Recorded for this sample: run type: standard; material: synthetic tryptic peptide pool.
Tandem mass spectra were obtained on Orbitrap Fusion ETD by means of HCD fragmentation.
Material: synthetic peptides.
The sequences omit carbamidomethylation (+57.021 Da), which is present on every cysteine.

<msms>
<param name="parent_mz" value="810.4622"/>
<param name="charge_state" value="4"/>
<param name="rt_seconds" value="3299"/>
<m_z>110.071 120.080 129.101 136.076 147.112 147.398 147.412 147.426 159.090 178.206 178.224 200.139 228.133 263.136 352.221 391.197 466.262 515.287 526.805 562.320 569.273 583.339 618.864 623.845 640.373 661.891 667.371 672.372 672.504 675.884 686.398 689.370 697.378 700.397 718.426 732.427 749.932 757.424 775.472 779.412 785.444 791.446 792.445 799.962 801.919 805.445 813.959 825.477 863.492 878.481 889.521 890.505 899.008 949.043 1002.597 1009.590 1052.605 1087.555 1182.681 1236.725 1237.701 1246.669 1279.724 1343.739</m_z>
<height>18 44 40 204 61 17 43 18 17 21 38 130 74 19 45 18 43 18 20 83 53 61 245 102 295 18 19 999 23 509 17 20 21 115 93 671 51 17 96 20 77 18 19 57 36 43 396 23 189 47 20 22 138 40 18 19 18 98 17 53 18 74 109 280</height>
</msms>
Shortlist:
1. NIPQHVHILLANLYVAVPPM[+15.9949]LNPIVYGVK	0.99
Modifications: oxidation on M20 | Molecular formula: C153H244N38O37S | Precursor error: +3.0 ppm | Matched intensity: 81% | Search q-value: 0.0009 | Order not shown by the fragments: N1-I2, P3-V6, H7-L9, P19-M20, P23-V25, Y26-V28
Fragment ions:
147.112: y(1)
466.262: y(4)
775.472: y(7)
889.521: y(8)
1002.597: y(9)
1246.669: y(11)
623.845: y(11)(2+)
1343.739: y(12)
672.372: y(12)(2+)
757.424: y(14)(2+)
228.133: b(2)
689.370: b(6)
1052.605: b(9)
526.805: b(9)(2+)
583.339: b(10)(2+)
1236.725: b(11)
618.864: b(11)(2+)
675.884: b(12)(2+)
732.427: b(13)(2+)
813.959: b(14)(2+)
863.492: b(15)(2+)
899.008: b(16)(2+)
129.101: y(1)-H2O
1182.681: y(11)-CH4SO
1279.724: y(12)-CH4SO
640.373: y(12)-CH4SO(2+)
667.371: b(12)-NH3(2+)
805.445: b(14)-NH3(2+)
890.505: b(16)-NH3(2+)
200.139: a(2)
263.136: internal YV
391.197: internal NLY
569.273: internal PPM[+15.9949]LN
110.071: imm(H)
136.076: imm(Y)